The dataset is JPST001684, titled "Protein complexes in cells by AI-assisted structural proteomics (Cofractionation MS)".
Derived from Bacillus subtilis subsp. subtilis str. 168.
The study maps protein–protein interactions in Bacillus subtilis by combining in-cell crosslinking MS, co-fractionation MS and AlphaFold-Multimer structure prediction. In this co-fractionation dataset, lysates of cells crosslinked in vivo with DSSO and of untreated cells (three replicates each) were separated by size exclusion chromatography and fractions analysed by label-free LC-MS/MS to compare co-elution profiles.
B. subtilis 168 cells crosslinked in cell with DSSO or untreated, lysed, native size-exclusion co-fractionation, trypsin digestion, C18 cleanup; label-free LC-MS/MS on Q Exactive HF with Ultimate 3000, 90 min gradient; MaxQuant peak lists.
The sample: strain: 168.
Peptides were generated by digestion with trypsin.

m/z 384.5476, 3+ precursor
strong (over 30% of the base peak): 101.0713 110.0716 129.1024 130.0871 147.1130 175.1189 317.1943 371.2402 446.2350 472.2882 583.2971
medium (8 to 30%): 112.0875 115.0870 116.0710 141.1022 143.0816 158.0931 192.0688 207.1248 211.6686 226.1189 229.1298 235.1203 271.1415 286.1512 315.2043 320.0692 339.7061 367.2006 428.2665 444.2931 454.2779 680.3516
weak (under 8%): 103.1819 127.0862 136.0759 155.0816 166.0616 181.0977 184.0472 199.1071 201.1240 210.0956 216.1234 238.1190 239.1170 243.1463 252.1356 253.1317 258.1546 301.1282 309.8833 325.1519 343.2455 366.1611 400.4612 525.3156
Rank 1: RTITPHEAAR (confidence 99%)
Modifications: none | Formula: C48H82N18O15 | Explained intensity: 54% | Measured neutral mass: 1150.621 Da
Fragment ions: y1 (175.1189); y3 (317.1943); y4 (446.2350); y5 (583.2971); y6 (680.3516); b2 (258.1546); b3 (371.2402); b4 (472.2882); y1-NH3 (158.0931); y2-NH3 (229.1298); b4-H2O (454.2779); a3 (343.2455); a4 (444.2931); int AA-CO (115.0870); int AA (143.0816); int TP-H2O (181.0977); int TP (199.1071); int PH-CO (207.1248); int PH (235.1203); immonium H (110.0716); immonium R-NH3 (112.0875)